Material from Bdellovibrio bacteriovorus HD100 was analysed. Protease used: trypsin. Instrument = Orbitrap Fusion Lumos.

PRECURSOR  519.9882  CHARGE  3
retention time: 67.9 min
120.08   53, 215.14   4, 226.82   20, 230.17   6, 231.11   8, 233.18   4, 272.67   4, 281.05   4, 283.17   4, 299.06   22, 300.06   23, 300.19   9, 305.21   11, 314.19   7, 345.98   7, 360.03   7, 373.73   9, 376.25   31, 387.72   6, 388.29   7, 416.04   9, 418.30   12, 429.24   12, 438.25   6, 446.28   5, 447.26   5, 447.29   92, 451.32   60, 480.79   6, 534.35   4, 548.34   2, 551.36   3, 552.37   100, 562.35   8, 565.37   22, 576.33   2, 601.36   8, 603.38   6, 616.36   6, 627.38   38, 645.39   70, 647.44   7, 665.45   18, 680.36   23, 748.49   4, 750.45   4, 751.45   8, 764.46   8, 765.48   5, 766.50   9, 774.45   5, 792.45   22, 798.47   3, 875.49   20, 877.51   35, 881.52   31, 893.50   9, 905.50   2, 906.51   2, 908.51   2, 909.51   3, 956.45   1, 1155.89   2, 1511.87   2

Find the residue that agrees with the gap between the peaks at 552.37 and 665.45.
The residue mass of leucine or isoleucine (L/I) is 113.08, which matches the gap of 113.08.

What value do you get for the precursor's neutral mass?
Result 1556.943 Da; calc: (m/z − 1.00728) × 3.

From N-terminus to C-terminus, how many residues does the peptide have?
Peptide length = 9 residues.

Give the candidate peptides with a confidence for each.
[+304.2071]-AAPTFTLTK[+304.2071] (99%)

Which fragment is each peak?
y1 = 451.32, y2 = 552.37, y3 = 665.45, y4 = 766.50, b1 = 376.25, b2 = 447.29, b4 = 645.39, b5 = 792.45, b6 = 893.50, y2-H2O = 534.35, y3-H2O = 647.44, y4-H2O = 748.49, b4-H2O = 627.38, b5-H2O = 774.45, b6-H2O = 875.49, a5 = 764.46, internal-TL = 215.14, Imm-F = 120.08, tag ion = 305.21

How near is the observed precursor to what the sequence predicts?
The calculated value is m/z 519.9881, and the resulting error is +0.3 ppm.

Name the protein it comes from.
Lipoprotein (Bd1981, Q6MLM6), residues 152 to 160.

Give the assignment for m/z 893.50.
The identity of the m/z 893.50 peak is b6: the first 6 residues (AAPTFT), charge 1+.

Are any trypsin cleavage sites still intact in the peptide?
None were missed.